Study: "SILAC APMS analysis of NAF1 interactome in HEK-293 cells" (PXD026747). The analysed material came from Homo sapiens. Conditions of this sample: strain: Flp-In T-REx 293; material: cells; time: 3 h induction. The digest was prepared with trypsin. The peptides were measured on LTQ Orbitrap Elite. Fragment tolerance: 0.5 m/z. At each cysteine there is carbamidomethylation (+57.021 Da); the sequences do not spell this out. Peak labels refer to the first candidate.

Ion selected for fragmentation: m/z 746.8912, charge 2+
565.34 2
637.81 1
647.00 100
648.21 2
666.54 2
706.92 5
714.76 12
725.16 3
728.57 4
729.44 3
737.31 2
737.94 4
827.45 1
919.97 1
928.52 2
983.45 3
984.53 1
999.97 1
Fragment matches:
* 647.00 = y12++
* 737.94 = precursor-H2O++
Top candidate: VTPPAVTGSPEFER[+6.0201]
ID confidence: low, 60%
Not ruled out: something else [low, 40%]